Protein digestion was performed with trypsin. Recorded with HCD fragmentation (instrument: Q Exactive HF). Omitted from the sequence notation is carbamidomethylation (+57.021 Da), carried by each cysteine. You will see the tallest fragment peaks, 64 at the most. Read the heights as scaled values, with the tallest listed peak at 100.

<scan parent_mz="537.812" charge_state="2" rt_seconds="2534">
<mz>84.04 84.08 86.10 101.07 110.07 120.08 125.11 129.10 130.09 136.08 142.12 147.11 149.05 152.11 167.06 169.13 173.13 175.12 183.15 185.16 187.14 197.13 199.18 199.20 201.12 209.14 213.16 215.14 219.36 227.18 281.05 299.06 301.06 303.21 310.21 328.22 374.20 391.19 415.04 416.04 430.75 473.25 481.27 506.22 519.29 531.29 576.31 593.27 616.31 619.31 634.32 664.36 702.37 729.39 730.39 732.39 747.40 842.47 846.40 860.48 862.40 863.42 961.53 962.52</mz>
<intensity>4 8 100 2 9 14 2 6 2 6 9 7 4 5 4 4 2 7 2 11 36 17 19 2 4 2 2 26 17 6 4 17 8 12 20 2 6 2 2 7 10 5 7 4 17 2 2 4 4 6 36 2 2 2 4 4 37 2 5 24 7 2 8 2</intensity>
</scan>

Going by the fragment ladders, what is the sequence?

Precursor neutral mass is 1073.609 Da (m/z 537.812, charge state 2+).

y ions: C-terminus first, starting mass water plus a proton (19.018):
y1 147.11: +128.09 = K
y2 303.21: +156.10 = R
y4 519.29: +216.08 = possibly D + T, or E + S (order not shown)
y5 634.32: +115.03 = D
y6 747.40: +113.08 = L/I
y7 860.48: +113.08 = L/I
y8 961.53: +101.05 = T
From the last y ion up to MH+: 113.09 = L/I

With a proton (1.007) as the starting point, the b ladder from the N-terminus reads:
b2 215.14: +214.13 = possibly L/I + T (order not shown)
b3 328.22: +113.08 = L/I

These steps get as far as LTLLD{216.08}RK, leaving the gaps open. I and L are not distinguished.

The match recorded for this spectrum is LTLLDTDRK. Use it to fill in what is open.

216.08: TD, 216.075 by calculation
The whole peptide comes to 1073.608 Da, against 1073.609 measured.

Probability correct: 99%
Fragment annotation: 147.11 y1 | 303.21 y2 | 519.29 y4 | 634.32 y5 | 747.40 y6 | 374.20 y6++ | 860.48 y7 | 430.75 y7++ | 961.53 y8 | 481.27 y8++ | 215.14 b2 | 328.22 b3 | 129.10 y1-H2O | 130.09 y1-NH3 | 616.31 y5-H2O | 729.39 y6-H2O | 842.47 y7-H2O | 197.13 b2-H2O | 310.21 b3-H2O | 187.14 a2 | 199.18 internal-LL-CO | 227.18 internal-LL | 84.08 imm(K-NH3) | 86.10 imm(L/I)